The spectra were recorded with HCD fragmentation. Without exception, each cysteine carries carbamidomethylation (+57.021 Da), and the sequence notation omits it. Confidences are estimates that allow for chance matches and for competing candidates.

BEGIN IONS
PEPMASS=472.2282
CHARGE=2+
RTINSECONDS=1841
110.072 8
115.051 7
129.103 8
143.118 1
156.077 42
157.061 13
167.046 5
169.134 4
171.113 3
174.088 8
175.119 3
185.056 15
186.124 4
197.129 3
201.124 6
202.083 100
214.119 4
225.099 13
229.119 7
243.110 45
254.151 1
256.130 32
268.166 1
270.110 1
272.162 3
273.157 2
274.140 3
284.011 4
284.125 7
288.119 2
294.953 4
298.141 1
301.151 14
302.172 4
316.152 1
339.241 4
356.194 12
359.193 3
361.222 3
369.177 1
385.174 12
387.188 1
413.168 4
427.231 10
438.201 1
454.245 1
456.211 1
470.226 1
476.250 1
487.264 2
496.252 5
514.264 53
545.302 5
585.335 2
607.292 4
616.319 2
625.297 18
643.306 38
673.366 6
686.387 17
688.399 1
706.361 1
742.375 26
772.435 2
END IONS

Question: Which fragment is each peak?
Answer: 110.072 (imm. H) | 156.077 (y1) | 174.088 (a2) | 185.056 (b2-17) | 201.124 (LS internal) | 202.083 (b2) | 214.119 (y4^2+) | 225.099 (y2-18) | 229.119 (VE internal) | 243.110 (y2) | 254.151 (SAL-18 internal) | 270.110 (ESA-18 internal) | 272.162 (SAL internal) | 273.157 (a3) | 284.125 (b3-17) | 288.119 (ESA internal) | 298.141 (VES-18 internal) | 301.151 (b3) | 316.152 (VES internal) | 356.194 (y3) | 359.193 (SALS internal) | 387.188 (VESA internal) | 413.168 (b4-17) | 427.231 (y4) | 496.252 (y5-18) | 514.264 (y5) | 625.297 (y6-18) | 643.306 (y6) | 742.375 (y7)

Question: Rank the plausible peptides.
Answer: SNVESALSH, 99%

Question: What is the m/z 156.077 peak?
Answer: m/z 156.077: y1, the last residue (H), charge 1+.

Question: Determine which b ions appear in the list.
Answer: b2 and b3.

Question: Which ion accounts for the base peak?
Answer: Identity of m/z 202.083: b2 - the first 2 residues (SN), charge 1+.

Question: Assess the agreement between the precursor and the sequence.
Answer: Compared with the calculated m/z (472.2276), the error amounts to +1.2 ppm.